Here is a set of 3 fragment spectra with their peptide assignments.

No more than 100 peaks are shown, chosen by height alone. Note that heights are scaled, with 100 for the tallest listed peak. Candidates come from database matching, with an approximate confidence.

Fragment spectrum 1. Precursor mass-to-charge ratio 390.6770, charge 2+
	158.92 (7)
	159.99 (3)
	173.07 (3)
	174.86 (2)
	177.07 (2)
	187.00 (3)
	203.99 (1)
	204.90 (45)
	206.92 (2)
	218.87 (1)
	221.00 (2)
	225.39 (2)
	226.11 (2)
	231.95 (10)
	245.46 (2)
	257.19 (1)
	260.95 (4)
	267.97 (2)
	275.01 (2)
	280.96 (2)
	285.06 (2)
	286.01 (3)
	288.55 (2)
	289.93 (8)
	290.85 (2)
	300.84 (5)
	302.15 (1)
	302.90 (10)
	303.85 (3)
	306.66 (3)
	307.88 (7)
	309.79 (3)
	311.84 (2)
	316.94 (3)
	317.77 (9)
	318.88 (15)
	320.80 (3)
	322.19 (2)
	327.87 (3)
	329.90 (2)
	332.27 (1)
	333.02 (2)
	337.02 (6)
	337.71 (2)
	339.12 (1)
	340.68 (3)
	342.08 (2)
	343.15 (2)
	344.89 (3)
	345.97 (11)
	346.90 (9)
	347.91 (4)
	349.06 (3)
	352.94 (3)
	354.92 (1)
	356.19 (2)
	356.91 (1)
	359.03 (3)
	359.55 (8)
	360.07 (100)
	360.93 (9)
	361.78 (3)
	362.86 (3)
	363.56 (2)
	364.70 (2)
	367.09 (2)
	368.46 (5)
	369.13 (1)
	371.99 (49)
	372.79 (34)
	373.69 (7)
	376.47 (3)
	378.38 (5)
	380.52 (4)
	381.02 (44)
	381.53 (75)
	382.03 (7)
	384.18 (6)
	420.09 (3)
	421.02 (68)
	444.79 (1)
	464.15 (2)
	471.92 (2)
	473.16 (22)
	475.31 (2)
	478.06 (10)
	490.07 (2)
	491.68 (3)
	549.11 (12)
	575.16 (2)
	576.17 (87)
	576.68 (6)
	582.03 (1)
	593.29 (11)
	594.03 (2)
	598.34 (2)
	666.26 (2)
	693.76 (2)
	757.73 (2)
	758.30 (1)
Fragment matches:
m/z 360.07: y4
m/z 576.17: y6
m/z 381.53: precursor-H2O++
m/z 421.02: b4
m/z 204.90: b2
m/z 473.16: y5
m/z 549.11: b6
m/z 302.90: y3
m/z 231.95: y2
m/z 478.06: b5
m/z 360.93: y4 isotope
m/z 289.93: b3-H2O
m/z 307.88: b3
m/z 187.00: b2-H2O
m/z 286.01: y3-NH3
Call: CTCIGAGR
Confidence: high
Error: -3.0 ppm; Matched intensity: 55%; Cleavages seen: 5 of 7; From protein: Fibronectin (FN1, P02751); Species: Homo sapiens

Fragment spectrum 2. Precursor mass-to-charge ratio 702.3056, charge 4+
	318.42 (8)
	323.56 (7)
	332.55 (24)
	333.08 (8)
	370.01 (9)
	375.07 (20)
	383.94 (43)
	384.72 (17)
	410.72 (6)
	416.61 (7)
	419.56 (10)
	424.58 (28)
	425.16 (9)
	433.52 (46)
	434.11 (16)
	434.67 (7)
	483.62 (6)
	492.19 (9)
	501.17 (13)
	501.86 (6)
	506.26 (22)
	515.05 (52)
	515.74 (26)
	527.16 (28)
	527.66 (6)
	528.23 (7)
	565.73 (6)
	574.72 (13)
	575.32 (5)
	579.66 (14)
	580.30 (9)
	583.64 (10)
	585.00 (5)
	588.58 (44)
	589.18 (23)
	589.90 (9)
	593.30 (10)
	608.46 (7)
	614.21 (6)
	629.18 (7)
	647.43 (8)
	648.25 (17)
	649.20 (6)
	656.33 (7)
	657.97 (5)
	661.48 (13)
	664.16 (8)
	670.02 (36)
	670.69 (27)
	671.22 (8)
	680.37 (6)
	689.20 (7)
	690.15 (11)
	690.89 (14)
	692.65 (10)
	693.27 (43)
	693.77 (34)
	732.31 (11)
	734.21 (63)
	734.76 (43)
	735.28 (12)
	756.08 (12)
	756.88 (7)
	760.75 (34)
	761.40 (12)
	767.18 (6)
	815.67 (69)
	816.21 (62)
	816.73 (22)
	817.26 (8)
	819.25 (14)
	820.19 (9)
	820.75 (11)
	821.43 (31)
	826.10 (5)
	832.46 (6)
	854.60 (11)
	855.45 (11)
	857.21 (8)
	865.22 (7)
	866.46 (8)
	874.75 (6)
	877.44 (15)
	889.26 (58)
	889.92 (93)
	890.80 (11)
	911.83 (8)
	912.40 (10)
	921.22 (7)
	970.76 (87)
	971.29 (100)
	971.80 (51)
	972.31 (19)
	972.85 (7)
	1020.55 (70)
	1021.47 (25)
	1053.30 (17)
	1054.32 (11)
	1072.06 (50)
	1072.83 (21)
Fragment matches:
m/z 971.29: y16++
m/z 1020.55: y17++
m/z 734.21: y13++
m/z 816.21: y14++
m/z 889.26: y15++
m/z 1072.06: y18++
m/z 760.75: y19+++
m/z 527.16: b5 or y9++
m/z 1053.30: y9
m/z 877.44: b15++
m/z 819.25: y7
m/z 820.75: b14++
m/z 1054.32: y9 isotope
m/z 732.31: y6
m/z 492.19: y4
m/z 820.19: y7 isotope
m/z 664.16: b6
m/z 866.46: b8
m/z 629.18: y5
m/z 767.18: b7
Call: SRPAN[Deamidated]HCVYFYGDEISFSCHETSR
Confidence: fairly high
Error: +0.8 ppm; Matched intensity: 29%; Cleavages seen: 13 of 23; From protein: C4b-binding protein alpha chain (C4BPA, P04003); Species: Homo sapiens

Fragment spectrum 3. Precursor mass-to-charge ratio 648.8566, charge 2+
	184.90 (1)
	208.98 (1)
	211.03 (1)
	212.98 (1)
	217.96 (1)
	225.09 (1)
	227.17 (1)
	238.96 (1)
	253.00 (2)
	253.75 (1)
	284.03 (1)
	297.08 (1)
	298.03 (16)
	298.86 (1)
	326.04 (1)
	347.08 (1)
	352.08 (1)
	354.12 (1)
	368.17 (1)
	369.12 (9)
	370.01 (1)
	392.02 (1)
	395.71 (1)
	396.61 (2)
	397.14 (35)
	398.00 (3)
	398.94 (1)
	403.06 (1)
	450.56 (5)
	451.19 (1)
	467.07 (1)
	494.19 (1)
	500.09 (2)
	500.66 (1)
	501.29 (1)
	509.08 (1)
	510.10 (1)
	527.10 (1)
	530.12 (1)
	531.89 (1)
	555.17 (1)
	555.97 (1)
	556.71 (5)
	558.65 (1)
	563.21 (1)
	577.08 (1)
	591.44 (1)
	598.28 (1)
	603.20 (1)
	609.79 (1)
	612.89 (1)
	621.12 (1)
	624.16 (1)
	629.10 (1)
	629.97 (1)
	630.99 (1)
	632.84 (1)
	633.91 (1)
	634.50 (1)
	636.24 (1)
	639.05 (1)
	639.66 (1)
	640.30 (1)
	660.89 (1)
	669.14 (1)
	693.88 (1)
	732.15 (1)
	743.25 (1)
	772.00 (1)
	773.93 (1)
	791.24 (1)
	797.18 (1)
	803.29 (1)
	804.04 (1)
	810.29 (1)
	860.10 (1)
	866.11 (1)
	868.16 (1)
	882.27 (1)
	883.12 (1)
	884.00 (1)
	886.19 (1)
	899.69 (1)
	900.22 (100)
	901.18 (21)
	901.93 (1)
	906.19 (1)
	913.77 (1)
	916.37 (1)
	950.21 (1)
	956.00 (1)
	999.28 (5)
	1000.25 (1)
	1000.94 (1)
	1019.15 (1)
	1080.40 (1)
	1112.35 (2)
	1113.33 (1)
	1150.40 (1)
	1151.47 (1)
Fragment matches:
m/z 900.22: y8
m/z 397.14: b4
m/z 901.18: y8 isotope
m/z 298.03: b3
m/z 369.12: a4
m/z 556.71: y10++
m/z 999.28: y9
m/z 450.56: y8++
m/z 398.00: b4 isotope
m/z 1000.25: y9 isotope
Call: ALLVPPETEEAK
Confidence: fairly high
Error: +1.1 ppm; Matched intensity: 86%; Cleavages seen: 3 of 11; From protein: Apolipoprotein B-100 (APOB, P04114); Species: Homo sapiens

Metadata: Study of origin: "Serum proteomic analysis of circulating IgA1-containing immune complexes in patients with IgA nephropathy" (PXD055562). Sample source (organism): Homo sapiens. Cleaved with trypsin. Instrument | LTQ Orbitrap Velos. Fragments were measured at unit resolution, so match them within 0.5 m/z.